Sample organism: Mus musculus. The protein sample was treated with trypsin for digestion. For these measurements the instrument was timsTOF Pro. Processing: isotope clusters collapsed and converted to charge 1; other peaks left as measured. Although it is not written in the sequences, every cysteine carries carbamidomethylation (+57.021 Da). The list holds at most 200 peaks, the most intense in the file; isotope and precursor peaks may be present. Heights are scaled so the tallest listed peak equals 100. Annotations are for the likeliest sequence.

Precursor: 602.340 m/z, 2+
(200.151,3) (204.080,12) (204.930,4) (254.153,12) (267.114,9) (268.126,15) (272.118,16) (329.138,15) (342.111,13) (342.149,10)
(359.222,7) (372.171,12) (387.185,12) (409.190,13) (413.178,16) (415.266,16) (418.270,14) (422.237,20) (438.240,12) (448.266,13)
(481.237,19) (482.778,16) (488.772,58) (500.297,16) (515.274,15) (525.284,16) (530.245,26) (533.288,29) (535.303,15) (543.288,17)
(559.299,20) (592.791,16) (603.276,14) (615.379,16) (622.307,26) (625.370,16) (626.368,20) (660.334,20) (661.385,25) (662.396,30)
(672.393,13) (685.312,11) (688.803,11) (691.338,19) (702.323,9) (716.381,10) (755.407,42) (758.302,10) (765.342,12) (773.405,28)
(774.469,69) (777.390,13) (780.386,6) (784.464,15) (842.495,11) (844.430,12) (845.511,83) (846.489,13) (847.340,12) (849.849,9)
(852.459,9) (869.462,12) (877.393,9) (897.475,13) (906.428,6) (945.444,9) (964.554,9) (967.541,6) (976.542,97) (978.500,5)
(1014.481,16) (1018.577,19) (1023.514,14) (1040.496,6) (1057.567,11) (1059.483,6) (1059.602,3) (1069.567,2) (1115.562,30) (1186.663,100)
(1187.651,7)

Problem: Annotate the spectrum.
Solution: 418.270 (y4), 533.288 (y5 +D), 661.385 (y6 +K), 774.469 (y7 +L), 845.511 (y8 +A), 976.542 (y9 +M), 488.772 (y9²⁺), 543.288 (b5), 1057.567 (b10), 515.274 (y5-H2O), 342.149 (b3-NH3), 413.178 (b4-NH3), 525.284 (b5-H2O), 869.462 (b8-H2O), 387.185 (internal DTIG)

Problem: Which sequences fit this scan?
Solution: QVMALKDTIGK
ID confidence: 99%

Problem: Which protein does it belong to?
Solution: Outer dense fiber protein 2 (Odf2, A3KGV1), residues 224 to 234; it is shared, with other genes numbering 2.